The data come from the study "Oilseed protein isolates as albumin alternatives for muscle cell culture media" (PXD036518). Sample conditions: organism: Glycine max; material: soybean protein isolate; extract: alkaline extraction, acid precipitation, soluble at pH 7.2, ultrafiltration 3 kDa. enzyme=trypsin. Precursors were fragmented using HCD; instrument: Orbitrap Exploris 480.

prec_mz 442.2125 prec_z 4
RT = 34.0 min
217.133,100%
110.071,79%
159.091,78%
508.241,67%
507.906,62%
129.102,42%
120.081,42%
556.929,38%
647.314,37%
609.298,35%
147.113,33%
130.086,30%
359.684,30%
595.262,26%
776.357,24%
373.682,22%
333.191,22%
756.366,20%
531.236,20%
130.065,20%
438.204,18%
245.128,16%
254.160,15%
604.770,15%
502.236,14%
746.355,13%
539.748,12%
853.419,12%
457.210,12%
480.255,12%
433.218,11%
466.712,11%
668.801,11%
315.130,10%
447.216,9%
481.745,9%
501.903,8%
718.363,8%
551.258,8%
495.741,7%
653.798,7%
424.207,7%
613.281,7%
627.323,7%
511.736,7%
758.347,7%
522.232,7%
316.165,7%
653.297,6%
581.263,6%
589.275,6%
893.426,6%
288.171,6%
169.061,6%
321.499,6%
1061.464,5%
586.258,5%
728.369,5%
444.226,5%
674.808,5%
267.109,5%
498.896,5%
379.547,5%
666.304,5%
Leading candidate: PFPRPEEHEGEQWK 99%
Modified residues: none
Calculated monoisotopic mass: 1764.8220 Da
Precursor mass error: -0.6 ppm
Backbone bonds with an ion: 9 of 13
From protein: Cupin type-1 domain-containing protein (GLYMA_10G246500, A0A0R0HYM3)
Organism: Glycine max
Residues whose order the peaks leave open: P3-P5, G10-E11
Interpreted peaks: y1 = 147.113, y2 = 333.191, y5 = 647.314, y6 = 776.357, y7²⁺ = 457.210, y9²⁺ = 586.258, y12³⁺ = 507.906, y13³⁺ = 556.929, b2 = 245.128, b7 = 853.419, b8²⁺ = 495.741, b11²⁺ = 653.297, y1-H2O = 129.102, y1-NH3 = 130.086, y2-NH3 = 316.165, y3-NH3 = 444.226, y6-H2O = 758.347, b9-H2O²⁺ = 551.258, a2 = 217.133, int. PR = 254.160, int. EH = 267.109, int. GEQ = 315.130, int. PRPE = 480.255, int. PRPEE = 609.298, int. PRPEEH = 746.355, H immonium = 110.071, F immonium = 120.081, W immonium = 159.091, y12³⁺ iso1 = 508.241, b11²⁺ iso1 = 653.798